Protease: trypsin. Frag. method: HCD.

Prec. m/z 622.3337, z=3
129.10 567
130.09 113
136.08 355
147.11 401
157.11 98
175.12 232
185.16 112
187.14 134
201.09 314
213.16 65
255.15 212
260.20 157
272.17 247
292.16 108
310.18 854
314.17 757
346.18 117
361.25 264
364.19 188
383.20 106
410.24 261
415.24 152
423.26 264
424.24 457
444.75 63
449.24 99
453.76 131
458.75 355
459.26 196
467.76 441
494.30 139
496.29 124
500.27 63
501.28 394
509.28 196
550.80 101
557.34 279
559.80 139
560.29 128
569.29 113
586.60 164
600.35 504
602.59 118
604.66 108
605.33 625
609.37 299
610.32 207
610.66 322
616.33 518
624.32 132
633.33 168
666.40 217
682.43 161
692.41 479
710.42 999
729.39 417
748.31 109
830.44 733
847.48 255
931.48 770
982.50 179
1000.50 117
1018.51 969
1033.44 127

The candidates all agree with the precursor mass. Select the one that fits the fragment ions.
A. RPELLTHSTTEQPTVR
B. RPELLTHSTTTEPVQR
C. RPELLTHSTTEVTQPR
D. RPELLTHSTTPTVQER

Candidate C: RPELLTHSTTEVTQPR.

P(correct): 99%
Assignments: 157.11 is y1-H2O, 175.12 is y1, 255.15 is y2-NH3, 272.17 is y2, 292.16 is y5-NH3 2+, 383.20 is b3, 415.24 is b7-H2O 2+, 424.24 is b7 2+, 458.75 is b8-H2O 2+, 467.76 is b8 2+, 496.29 is b4, 501.28 is y4, 509.28 is b9-H2O 2+, 559.80 is b10-H2O 2+, 560.29 is b10-NH3 2+, 569.29 is y10-H2O 2+, 600.35 is y5, 609.37 is b5, 616.33 is prec-H2O 3+, 624.32 is b11-H2O 2+, 633.33 is b11 2+, 682.43 is a6, 692.41 is b6-H2O, 710.42 is b6, 729.39 is y6, 830.44 is y7, 847.48 is b7, 931.48 is y8, 1000.50 is y9-H2O, 1018.51 is y9